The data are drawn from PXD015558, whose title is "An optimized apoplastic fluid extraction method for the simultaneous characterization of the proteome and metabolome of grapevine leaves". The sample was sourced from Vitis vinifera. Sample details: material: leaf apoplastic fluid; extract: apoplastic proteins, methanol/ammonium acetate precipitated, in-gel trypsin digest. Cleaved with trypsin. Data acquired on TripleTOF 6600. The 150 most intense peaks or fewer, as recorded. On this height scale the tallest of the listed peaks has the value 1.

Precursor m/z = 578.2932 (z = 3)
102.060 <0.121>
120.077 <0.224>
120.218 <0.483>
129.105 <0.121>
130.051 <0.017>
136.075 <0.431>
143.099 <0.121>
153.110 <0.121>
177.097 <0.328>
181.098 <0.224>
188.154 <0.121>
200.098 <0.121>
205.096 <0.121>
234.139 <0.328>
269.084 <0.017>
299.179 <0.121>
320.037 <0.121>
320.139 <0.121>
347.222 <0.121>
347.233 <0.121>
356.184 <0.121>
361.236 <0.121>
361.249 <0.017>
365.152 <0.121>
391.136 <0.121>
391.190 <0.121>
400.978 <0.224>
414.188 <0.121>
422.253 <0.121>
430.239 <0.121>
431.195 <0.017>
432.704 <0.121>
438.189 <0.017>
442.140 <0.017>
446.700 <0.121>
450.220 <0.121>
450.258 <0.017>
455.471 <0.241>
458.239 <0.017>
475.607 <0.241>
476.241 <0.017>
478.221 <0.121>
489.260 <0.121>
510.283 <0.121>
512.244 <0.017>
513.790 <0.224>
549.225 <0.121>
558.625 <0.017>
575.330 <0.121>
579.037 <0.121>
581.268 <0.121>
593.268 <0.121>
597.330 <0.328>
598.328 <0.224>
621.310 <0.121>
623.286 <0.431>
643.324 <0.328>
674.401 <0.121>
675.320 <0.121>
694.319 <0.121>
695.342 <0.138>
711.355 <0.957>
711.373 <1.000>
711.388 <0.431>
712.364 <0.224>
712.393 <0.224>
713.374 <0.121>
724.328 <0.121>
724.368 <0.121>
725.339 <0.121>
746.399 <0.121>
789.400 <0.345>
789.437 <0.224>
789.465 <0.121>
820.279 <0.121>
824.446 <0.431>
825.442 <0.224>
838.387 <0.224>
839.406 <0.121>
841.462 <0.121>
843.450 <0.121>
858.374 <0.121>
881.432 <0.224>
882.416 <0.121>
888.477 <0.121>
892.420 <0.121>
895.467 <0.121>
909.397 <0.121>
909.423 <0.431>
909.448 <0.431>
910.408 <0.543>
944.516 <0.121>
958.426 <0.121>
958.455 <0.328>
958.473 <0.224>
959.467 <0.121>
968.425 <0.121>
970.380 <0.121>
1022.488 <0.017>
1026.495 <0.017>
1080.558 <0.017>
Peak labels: a1 = 120.077, Y immonium = 136.075, y2 = 234.139, y3 = 347.233, y6++ = 356.184, b8-NH3++ = 446.700, int(LNSY) = 478.221, y4 = 510.283, y5 = 597.330, y5 isotope = 598.328, b5 = 623.286, y6-NH3 = 694.319, y13-NH3++ = 711.355, y6 = 711.373, b6 = 724.328, y7 = 824.446, y7 isotope = 825.442, b7 = 838.387, a8 = 881.432, b8-NH3 = 892.420, y8 = 895.467, b8 = 909.423, b9 = 1022.488
Best candidate: FFRGDTNALNSYLSK [high, 99%]
Chemical formula: C78H117N21O24 | Theoretical neutral mass: 1731.8580 Da | Precursor mass error: -0.2 ppm | Matched intensity: 37% | Bonds covered: 9 of 14 | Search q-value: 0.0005 | Order not shown by the fragments: F1-D5, S14-K15